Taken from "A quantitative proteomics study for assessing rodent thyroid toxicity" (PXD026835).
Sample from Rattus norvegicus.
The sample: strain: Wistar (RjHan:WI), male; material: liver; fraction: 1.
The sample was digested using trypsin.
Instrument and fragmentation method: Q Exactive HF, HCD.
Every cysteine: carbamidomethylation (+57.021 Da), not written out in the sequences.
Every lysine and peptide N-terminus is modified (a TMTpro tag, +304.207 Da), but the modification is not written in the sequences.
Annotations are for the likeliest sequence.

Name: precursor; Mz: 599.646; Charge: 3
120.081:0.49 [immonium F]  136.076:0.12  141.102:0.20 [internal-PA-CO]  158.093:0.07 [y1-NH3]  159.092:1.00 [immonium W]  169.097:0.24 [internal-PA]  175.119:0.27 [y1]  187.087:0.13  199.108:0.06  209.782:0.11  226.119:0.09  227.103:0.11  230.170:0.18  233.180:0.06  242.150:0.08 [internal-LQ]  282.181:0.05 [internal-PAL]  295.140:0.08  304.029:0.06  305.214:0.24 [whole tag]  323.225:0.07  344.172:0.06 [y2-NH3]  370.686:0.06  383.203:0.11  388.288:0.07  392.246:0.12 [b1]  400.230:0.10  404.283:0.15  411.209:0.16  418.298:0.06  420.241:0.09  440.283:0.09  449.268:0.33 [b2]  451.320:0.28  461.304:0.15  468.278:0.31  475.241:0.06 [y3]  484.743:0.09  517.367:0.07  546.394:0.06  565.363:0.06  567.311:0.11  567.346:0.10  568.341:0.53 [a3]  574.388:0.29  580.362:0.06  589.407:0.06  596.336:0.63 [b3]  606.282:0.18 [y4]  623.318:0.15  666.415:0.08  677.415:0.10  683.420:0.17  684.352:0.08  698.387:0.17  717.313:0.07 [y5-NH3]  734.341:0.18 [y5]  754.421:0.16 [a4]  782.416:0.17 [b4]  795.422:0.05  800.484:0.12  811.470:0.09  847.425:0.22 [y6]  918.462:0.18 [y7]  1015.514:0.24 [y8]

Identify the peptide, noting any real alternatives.
SGFWPALQMNWR
How sure: 0.99

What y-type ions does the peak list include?
y1, y3, y4, y5, y6, y7 and y8.